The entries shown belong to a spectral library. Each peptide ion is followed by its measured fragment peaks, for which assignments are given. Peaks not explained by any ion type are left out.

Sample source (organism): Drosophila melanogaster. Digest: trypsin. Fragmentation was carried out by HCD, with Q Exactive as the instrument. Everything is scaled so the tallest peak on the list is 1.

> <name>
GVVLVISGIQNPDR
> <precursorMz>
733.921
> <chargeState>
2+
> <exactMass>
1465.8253
m/z | Relative intensity | assignment
--- | --- | ---
101.071 | 0.142 | imm(Q)
129.102 | 0.198 | a2+
157.097 | 0.237 | b2+
173.128 | 0.085 | int. IS-CO
175.119 | 0.380 | y1+
185.165 | 0.179 | int. VL-CO
201.123 | 0.103 | int. IS
213.159 | 0.250 | int. VL
256.165 | 1.000 | b3+
258.144 | 0.046 | int. ISG
312.228 | 0.082 | int. VVL
341.254 | 0.177 | a4+
369.249 | 0.593 | b4+
370.173 | 0.104 | y3-NH3+
387.201 | 0.121 | y3+
440.323 | 0.096 | a5+
468.317 | 0.211 | b5+
484.215 | 0.083 | y4-NH3+
501.241 | 0.132 | y4+
629.300 | 0.172 | y5+
742.388 | 0.093 | y6+
799.406 | 0.532 | y7+
868.426 | 0.060 | y8-H2O+
886.437 | 0.840 | y8+
999.521 | 0.889 | y9+
1098.589 | 0.456 | y10+
1211.673 | 0.146 | y11+
//
Probability: 99%

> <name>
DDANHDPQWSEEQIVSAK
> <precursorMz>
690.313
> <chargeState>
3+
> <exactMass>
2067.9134
m/z | Relative intensity | assignment
--- | --- | ---
101.071 | 0.172 | imm(Q)
102.055 | 0.099 | imm(E)
110.072 | 0.489 | imm(H)
129.102 | 0.420 | y1-H2O+
130.086 | 0.184 | y1-NH3+
147.113 | 0.381 | y1+
159.092 | 1.000 | imm(W)
201.123 | 0.124 | y2-NH3+
218.149 | 0.090 | y2+
231.061 | 0.093 | b2+
305.182 | 0.304 | y3+
404.251 | 0.191 | y4+
438.172 | 0.084 | b8-H2O++
517.332 | 0.090 | y5+
553.199 | 0.083 | b5+
645.395 | 0.097 | y6+
668.225 | 0.382 | b6+
774.439 | 0.150 | y7+
893.330 | 0.306 | b8+
903.478 | 0.160 | y8+
990.508 | 0.215 | y9+
//
Probability: 99%

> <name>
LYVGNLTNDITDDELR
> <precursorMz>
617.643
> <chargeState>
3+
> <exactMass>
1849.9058
m/z | Relative intensity | assignment
--- | --- | ---
102.055 | 0.047 | imm(E)
136.076 | 0.553 | imm(Y)
172.072 | 0.068 | int. GN
175.119 | 0.237 | y1+
189.087 | 0.055 | int. TD-CO
197.128 | 0.074 | int. LT-H2O
201.123 | 0.134 | int. DI-CO
215.139 | 0.058 | int. LT
217.081 | 0.128 | int. TD
229.118 | 0.047 | int. DI
230.076 | 0.089 | int. ND
245.076 | 0.073 | int. DE
249.159 | 0.408 | a2+
271.140 | 0.108 | int. VGN
271.176 | 0.049 | y2-NH3+
277.154 | 0.297 | b2+
285.156 | 0.145 | int. GNL
288.203 | 0.261 | y2+
331.125 | 0.069 | int. TND
384.224 | 0.054 | int. VGNL
417.246 | 0.157 | y3+
530.265 | 0.062 | b5-NH3+
532.272 | 0.274 | y4+
547.289 | 0.062 | b5+
643.345 | 0.047 | b6-NH3+
647.299 | 0.304 | y5+
660.369 | 0.051 | b6+
748.346 | 1.000 | y6+
861.432 | 0.158 | y7+
976.462 | 0.105 | y8+
1090.506 | 0.078 | y9+
//
Probability: 99%

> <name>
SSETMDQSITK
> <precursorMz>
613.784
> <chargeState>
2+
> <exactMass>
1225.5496
m/z | Relative intensity | assignment
--- | --- | ---
101.071 | 0.244 | imm(Q)
102.055 | 0.484 | imm(E)
129.102 | 1.000 | y1-H2O+
130.086 | 0.342 | y1-NH3+
147.076 | 0.319 | a2+
147.113 | 0.693 | y1+
157.061 | 0.280 | b2-H2O+
175.071 | 0.232 | b2+
248.160 | 0.258 | y2+
286.102 | 0.238 | b3-H2O+
448.277 | 0.109 | y4+
691.363 | 0.265 | y6+
822.406 | 0.170 | y7+
923.448 | 0.273 | y8+
//
Probability: 99%

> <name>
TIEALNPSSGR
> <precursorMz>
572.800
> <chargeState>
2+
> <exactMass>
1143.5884
m/z | Relative intensity | assignment
--- | --- | ---
102.055 | 0.252 | imm(E)
175.119 | 0.408 | y1+
187.144 | 1.000 | a2+
197.129 | 0.099 | b2-H2O+
215.139 | 0.304 | b2+
503.258 | 0.361 | y5+
617.299 | 0.221 | y6+
730.385 | 0.153 | y7+
930.464 | 0.550 | y9+
//
Probability: 99%

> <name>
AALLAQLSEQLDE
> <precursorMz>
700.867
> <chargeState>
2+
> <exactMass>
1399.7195
m/z | Relative intensity | assignment
--- | --- | ---
101.071 | 0.371 | imm(Q)
102.055 | 0.388 | imm(E)
130.050 | 0.331 | y1-H2O+
143.081 | 0.234 | b2+
148.060 | 0.780 | y1+
245.077 | 0.416 | y2-H2O+
256.165 | 1.000 | b3+
263.087 | 0.973 | y2+
298.213 | 0.146 | int. ALL
313.187 | 0.292 | int. LAQ
341.254 | 0.163 | a4+
345.141 | 0.403 | int. SEQ
357.177 | 0.160 | int. QLD
369.249 | 0.442 | b4+
412.292 | 0.128 | a5+
440.287 | 0.294 | b5+
458.224 | 0.281 | int. QLSE
486.219 | 0.143 | y4-H2O+
568.346 | 0.296 | b6+
681.433 | 0.231 | b7+
//
Probability: 99%